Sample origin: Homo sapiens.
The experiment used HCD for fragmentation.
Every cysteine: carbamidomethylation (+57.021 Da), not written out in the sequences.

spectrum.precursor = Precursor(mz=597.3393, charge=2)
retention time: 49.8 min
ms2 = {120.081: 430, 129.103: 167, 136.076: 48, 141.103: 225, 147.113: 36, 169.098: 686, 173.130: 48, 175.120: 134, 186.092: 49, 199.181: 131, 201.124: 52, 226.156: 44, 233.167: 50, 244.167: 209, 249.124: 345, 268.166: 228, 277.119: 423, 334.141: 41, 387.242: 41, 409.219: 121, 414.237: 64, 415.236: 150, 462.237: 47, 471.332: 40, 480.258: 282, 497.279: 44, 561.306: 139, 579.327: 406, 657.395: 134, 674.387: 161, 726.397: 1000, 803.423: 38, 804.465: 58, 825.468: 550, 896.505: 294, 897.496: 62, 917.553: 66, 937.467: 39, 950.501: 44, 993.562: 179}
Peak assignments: 175.120 is y1; 409.219 is y3; 480.258 is y4; 579.327 is y5; 726.397 is y6; 825.468 is y7; 896.505 is y8; 993.562 is y9; 497.279 is y9^2; 201.124 is b2; 173.130 is a2; 141.103 is int(PA-28); 169.098 is int(PA); 268.166 is int(PAV); 415.236 is int(PAVF); 120.081 is immonium F; 136.076 is immonium Y
Proposed sequence: LSPAVFVAYAR 99%
Modified residues: none
Monoisotopic mass: 1192.6604 Da
Matched intensity: 67%
Cleavages seen: 8 of 10
Protein: Prostacyclin receptor (PTGIR, P43119)
Observed mass: 1192.664 Da
Residues whose order the peaks leave open: L1-S2, Y9-A10